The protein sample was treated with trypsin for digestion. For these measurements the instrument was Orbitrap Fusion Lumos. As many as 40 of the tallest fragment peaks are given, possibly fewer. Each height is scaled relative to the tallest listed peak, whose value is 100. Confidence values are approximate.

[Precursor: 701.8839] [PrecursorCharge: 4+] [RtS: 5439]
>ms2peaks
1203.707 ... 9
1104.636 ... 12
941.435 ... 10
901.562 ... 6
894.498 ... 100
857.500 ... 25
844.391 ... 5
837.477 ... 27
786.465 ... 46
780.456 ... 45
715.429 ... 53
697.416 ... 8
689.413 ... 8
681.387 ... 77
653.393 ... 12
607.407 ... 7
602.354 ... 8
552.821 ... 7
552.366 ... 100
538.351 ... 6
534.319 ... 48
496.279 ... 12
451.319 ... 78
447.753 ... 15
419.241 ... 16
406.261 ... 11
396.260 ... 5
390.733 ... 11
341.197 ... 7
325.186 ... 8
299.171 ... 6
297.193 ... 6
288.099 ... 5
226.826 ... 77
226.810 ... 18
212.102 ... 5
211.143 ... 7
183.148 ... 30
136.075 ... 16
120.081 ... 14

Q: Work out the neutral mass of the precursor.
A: 2803.506 Da [(m/z − 1.00728) × 4].

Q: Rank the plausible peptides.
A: [TMTpro]-TQFVGGPIVGEMEANLAAYTK[TMTpro] (99%)

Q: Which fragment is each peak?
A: 120.08 [F immonium], 136.08 [Y immonium], 183.15 [int PI-CO], 211.14 [int PI], 212.10 [int GGP], 299.17 [int ANL], 325.19 [int GGPI], 406.26 [b1], 451.32 [y1], 496.28 [int PIVGE], 534.32 [b2], 552.37 [y2], 653.39 [a3], 681.39 [b3], 697.42 [y3-H2O], 715.43 [y3], 780.46 [b4], 786.47 [y4], 837.48 [b5], 857.50 [y5], 894.50 [b6], 1104.64 [b8], 1203.71 [b9]